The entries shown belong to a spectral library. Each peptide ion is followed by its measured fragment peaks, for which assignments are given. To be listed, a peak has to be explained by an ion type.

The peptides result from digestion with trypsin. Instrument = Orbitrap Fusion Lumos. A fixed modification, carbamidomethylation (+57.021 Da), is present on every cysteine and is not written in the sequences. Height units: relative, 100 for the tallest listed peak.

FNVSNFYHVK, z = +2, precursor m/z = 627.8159
110.071 | 14 [imm H]
120.081 | 89 [imm F]
129.102 | 6 [y1-H2O]
130.086 | 5 [y1-NH3]
136.075 | 4 [imm Y]
147.113 | 9 [y1]
169.096 | 2 [internal VS-H2O]
186.123 | 11 [internal NV-CO]
187.107 | 2 [internal VS]
202.083 | 4 [internal SN]
209.139 | 5 [internal HV-CO]
214.118 | 4 [internal NV]
234.123 | 12 [a2]
237.134 | 11 [internal HV]
245.092 | 20 [b2-NH3]
246.181 | 9 [y2]
262.118 | 100 [b2]
344.160 | 3 [b3-NH3]
349.150 | 5 [internal SNF]
361.187 | 6 [b3]
365.227 | 2 [y3-H2O]
383.239 | 29 [y3]
400.198 | 6 [internal YHV]
425.179 | 2 [internal NFY]
448.198 | 6 [internal FYH]
512.214 | 3 [internal SNFY]
545.229 | 2 [b5-NH3]
546.303 | 18 [y4]
562.240 | 6 [internal NFYH]
693.369 | 16 [y5]
790.390 | 5 [y6-NH3]
807.412 | 24 [y6]
876.441 | 2 [y7-H2O]
877.420 | 5 [y7-NH3]
894.445 | 85 [y7]
993.512 | 43 [y8]
1009.458 | 2 [b8]
1090.533 | 7 [y9-NH3]
1107.554 | 12 [y9]
How sure: firm

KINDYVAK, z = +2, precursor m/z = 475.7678
101.107 | 5 [a1]
129.102 | 100 [y1-H2O]
130.086 | 27 [y1-NH3]
136.075 | 16 [imm Y]
147.113 | 45 [y1]
200.139 | 7 [y2-H2O]
201.123 | 27 [y2-NH3]
214.191 | 5 [a2]
218.149 | 33 [y2]
224.175 | 5 [b2-H2O]
225.159 | 3 [b2-NH3]
242.186 | 4 [b2]
317.218 | 8 [y3]
339.204 | 3 [b3-NH3]
343.162 | 6 [internal IND]
393.139 | 25 [internal NDY]
454.230 | 7 [b4-NH3]
471.254 | 11 [b4]
480.283 | 11 [y4]
492.209 | 15 [internal NDYV]
506.225 | 6 [internal INDY]
595.305 | 3 [y5]
606.319 | 3 [a5]
617.293 | 5 [b5-NH3]
634.319 | 10 [b5]
709.349 | 46 [y6]
716.354 | 8 [b6-NH3]
804.424 | 4 [b7]
822.433 | 41 [y7]
How sure: firm